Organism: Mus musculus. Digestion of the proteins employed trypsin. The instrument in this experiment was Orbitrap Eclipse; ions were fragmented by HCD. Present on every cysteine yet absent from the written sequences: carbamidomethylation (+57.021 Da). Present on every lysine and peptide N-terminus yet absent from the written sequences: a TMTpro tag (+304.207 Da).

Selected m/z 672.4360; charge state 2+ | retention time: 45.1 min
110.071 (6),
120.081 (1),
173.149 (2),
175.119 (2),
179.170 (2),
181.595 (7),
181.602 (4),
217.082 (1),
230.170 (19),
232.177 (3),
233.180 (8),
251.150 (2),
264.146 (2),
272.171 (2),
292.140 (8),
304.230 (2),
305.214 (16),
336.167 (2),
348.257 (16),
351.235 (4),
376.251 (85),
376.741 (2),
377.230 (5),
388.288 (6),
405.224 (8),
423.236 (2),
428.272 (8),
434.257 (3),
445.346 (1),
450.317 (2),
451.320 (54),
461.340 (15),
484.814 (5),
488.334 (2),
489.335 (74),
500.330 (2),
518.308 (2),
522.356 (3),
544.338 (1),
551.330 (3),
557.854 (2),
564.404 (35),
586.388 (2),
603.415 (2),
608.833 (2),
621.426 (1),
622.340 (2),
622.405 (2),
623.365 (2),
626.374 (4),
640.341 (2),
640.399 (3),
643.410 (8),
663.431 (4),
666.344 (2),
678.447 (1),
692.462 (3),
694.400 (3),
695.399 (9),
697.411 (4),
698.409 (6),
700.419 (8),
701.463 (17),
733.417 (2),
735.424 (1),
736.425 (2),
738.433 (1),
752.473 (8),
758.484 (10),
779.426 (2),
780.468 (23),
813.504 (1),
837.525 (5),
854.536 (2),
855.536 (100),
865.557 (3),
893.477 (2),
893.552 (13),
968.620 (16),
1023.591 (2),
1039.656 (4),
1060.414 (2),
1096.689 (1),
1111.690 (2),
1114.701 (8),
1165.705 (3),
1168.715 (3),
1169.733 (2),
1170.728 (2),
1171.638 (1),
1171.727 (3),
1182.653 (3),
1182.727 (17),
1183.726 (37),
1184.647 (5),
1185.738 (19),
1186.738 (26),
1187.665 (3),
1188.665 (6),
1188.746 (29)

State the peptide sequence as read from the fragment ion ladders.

The precursor has m/z 672.4360 and charge 2+, which gives a neutral mass of 1342.857 Da.

The y series is read from the C-terminus and starts from water plus a proton (19.018):
y1 451.320: +432.302 = K(+304.21)
y2 564.404: +113.084 = L/I
y3 701.463: +137.059 = H
y4 758.484: +57.021 = G
y5 855.536: +97.052 = P
y6 968.620: +113.084 = L/I
From the final y ion to the full peptide (MH+): 375.24 = A with the terminal +304.21

b-ion ladder, read starting at the N-terminus, from a single proton (1.007):
b1 376.251: +375.244 = A with the terminal +304.21
b2 489.335: +113.084 = L/I
b3 586.388: +97.053 = P
b4 643.410: +57.022 = G
b5 780.468: +137.058 = H
b6 893.552: +113.084 = L/I
Going from the last b ion to the whole peptide (MH+ minus water): 432.30 = K(+304.21)

The peptide matched here is ALPGHLK; its mass is calculated as 1342.858 Da. Caveat: nothing in these steps tells L from I.

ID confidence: 0.99
Marked peaks: y1 = 451.32; y2 = 564.40; y3 = 701.46; y4 = 758.48; y5 = 855.54; y5^2 = 428.27; y6 = 968.62; y6^2 = 484.81; b1 = 376.25; b2 = 489.34; b3 = 586.39; b4 = 643.41; b5 = 780.47; b6 = 893.55; a1 = 348.26; a2 = 461.34; a5 = 752.47; a6 = 865.56; prec-18^2 = 663.43; internal-HL = 251.15; internal-PGH = 292.14; internal-LPGH = 405.22; imm. H = 110.07; whole tag = 305.21